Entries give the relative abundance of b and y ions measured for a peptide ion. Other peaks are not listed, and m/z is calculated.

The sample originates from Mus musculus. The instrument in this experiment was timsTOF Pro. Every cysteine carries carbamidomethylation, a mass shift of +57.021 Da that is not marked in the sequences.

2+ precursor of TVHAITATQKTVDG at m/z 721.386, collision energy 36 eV
338.18;427 [b3]
391.18;436 [y4]
409.22;1000 [b4]
519.28;655 [y5]
522.30;600 [b5]
623.35;491 [b6]
647.34;391 [y6]
694.39;91 [b7]
748.38;555 [y7]
795.44;300 [b8]
819.42;391 [y8]
920.47;418 [y9]
923.49;945 [b9]
1033.55;436 [y10]
1051.59;500 [b10]
1104.59;373 [y11]

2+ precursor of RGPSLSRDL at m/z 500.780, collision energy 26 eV
398.21;1000 [b4]
490.26;277 [y4]
511.30;1000 [b5]
598.33;976 [b6]
603.35;843 [y5]
690.38;506 [y6]
787.43;639 [y7]
844.45;614 [y8]

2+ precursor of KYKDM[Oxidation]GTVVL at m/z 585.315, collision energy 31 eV
330.24;333 [y3]
420.26;323 [b3]
535.29;355 [b4]
635.34;186 [y6]
682.32;339 [b5]
739.34;350 [b6]
750.37;202 [y7]
840.39;596 [b7]
878.47;448 [y8]
939.46;1000 [b8]
1038.53;197 [b9]
1041.53;410 [y9]

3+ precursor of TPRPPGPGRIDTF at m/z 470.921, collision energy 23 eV
303.67;310 [b6++]
355.21;310 [b3]
403.21;318 [y7++]
452.26;302 [b4]
458.76;447 [b9++]
480.25;200 [y9++]
528.78;267 [y10++]
572.81;792 [b11++]
606.34;573 [b6]
606.83;333 [y11++]
623.34;1000 [b12++]
655.35;914 [y12++]
708.37;169 [y6]
805.42;396 [y7]
862.44;259 [y8]
959.49;184 [y9]
1056.55;141 [y10]

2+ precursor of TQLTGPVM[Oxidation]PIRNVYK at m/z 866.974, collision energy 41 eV
310.18;688 [y2]
343.20;935 [b3]
444.25;1000 [b4]
501.27;902 [b5]
523.29;377 [y4]
679.39;820 [y5]
697.39;803 [b7]
792.47;164 [y6]
889.53;459 [y7]
1054.56;148 [b10]

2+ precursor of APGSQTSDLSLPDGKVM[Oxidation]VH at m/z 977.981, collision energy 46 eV
402.18;172 [y3]
441.21;351 [b5]
501.25;425 [y4]
542.26;351 [b6]
629.29;440 [b7]
686.37;604 [y6]
744.32;500 [b8]
857.40;269 [b9]
898.45;1000 [y8]
944.43;463 [b10]
1011.53;299 [y9]
1057.52;485 [b11]
1098.56;179 [y10]

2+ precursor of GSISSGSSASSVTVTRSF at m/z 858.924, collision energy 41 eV
409.22;435 [y3]
489.23;457 [b6]
510.27;652 [y4]
609.34;1000 [y5]
663.29;500 [b8]
710.38;837 [y6]
734.33;413 [b9]
809.45;728 [y7]
821.36;511 [b10]
896.48;196 [y8]
983.52;554 [y9]
1054.55;478 [y10]

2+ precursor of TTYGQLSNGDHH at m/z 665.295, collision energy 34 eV
366.17;451 [b3]
423.19;732 [b4]
465.18;1000 [y4]
551.25;805 [b5]
579.23;415 [y5]
666.26;695 [y6]
779.34;792 [y7]
907.40;463 [y8]
964.42;585 [y9]

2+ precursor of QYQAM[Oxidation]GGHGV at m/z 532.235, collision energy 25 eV
312.17;915 [y3]
420.19;708 [b3]
426.21;1000 [y5]
491.22;549 [b4]
573.24;585 [y6]
644.28;561 [y7]
772.34;476 [y8]

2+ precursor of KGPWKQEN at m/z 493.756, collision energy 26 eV
469.26;667 [b4]
518.26;988 [y4]
597.35;345 [b5]
704.34;607 [y5]
725.41;1000 [b6]
801.39;512 [y6]
854.45;738 [b7]
858.41;893 [y7]

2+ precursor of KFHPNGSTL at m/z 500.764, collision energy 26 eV
320.18;131 [y3]
413.23;743 [b3]
491.25;105 [y5]
510.28;172 [b4]
588.30;1000 [y6]
624.33;388 [b5]
681.35;239 [b6]
725.36;272 [y7]
768.38;470 [b7]
869.43;360 [b8]
872.43;239 [y8]

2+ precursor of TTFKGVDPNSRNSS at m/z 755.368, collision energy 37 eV
463.23;102 [y4]
478.27;292 [b4]
535.29;347 [b5]
550.26;186 [y5]
634.36;242 [b6]
749.38;347 [b7]
761.35;1000 [y7]
876.38;259 [y8]
975.45;178 [y9]
1032.47;233 [y10]

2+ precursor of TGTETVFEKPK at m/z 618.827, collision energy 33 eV
372.26;447 [y3]
389.17;766 [b4]
490.21;617 [b5]
501.30;489 [y4]
589.28;362 [b6]
648.37;1000 [y5]
736.35;575 [b7]
747.44;958 [y6]
848.49;862 [y7]
865.39;266 [b8]
977.53;234 [y8]
993.49;202 [b9]
1078.58;500 [y9]
1090.54;415 [b10]